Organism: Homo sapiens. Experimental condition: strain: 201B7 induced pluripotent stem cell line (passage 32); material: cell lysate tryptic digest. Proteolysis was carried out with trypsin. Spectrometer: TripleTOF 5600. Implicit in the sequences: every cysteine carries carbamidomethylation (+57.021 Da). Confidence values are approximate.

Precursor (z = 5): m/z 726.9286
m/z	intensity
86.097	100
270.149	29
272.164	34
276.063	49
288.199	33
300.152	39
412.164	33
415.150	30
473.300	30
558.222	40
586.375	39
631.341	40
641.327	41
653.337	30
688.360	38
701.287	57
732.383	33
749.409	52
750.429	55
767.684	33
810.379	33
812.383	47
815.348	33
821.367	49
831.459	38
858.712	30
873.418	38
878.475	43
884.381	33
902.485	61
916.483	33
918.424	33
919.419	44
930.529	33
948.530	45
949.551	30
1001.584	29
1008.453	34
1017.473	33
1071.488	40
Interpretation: IGEMPLTDSILCDGLTDAFHNCHMGITAENVAK
Assignment confidence: strong, 90%
Molecular formula: C153H244N42O52S4; Monoisotopic mass: 3629.6623 Da; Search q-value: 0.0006; Protein match: Acetyl-CoA acetyltransferase, cytosolic (ACAT2, Q9BWD1); Measured neutral mass: 3629.607 Da; Residues whose order the peaks leave open: I1-E3, M4-L6, T7-I10, L11-C12, D13-L15, T16-M24, G25-I26, A28-K33
Peak annotations: [(631.341, "y6"), (732.383, "y7"), (902.485, "y9"), (1008.453, "y18++"), (767.684, "y21+++"), (858.712, "y23+++"), (300.152, "b3"), (641.327, "b6"), (86.097, "L/I immonium")]